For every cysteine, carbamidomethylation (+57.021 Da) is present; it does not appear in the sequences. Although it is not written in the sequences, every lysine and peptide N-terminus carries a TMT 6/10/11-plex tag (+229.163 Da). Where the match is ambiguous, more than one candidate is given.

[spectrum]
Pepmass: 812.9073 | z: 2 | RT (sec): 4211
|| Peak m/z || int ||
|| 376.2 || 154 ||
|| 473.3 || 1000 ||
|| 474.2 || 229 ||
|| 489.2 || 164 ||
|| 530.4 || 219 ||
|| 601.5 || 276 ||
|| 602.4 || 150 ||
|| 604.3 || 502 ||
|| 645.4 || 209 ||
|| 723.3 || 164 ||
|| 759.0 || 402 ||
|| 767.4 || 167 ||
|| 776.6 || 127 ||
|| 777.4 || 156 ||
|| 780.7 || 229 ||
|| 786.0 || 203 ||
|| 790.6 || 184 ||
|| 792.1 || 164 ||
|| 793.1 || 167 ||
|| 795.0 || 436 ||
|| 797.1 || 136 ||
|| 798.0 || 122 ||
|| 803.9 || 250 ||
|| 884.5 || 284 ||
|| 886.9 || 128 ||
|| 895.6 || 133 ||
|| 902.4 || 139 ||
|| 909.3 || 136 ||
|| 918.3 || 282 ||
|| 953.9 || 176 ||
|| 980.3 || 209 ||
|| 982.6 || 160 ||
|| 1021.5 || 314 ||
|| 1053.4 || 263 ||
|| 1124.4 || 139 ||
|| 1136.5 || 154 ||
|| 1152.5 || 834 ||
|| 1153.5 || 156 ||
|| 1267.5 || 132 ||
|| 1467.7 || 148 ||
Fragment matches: 473.3: y(2), 1152.5: b(9), 604.3: b(4), 1021.5: y(7), 1053.4: b(8), 803.9: prec-H2O 2+, 474.2: y(2) isotope, 489.2: b(3), 1153.5: b(9) isotope, 376.2: y(1), 1136.5: y(8)
Best match: GSDDGCTMVPK, 98%
Modified residues: only the fixed ones; Formula: C61[13C]8H115N15[15N]2O23S2; Explained intensity: 42%; Bonds covered: 5 of 10; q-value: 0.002; Protein match: Sphingomyelin phosphodiesterase 2 (Smpd2, O70572); Position in protein: 209-219; Precursor neutral mass: 1623.800 Da; Stretches of unproven order: G1-D3, G5-M8

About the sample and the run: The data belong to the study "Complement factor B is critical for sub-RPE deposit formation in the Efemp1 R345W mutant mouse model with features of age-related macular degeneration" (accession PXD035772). The sample was taken from Mus musculus. The sample was digested using trypsin. Fragmentation was carried out by CID, with Orbitrap Fusion Lumos as the instrument. Fragment m/z values are accurate only to about 0.5.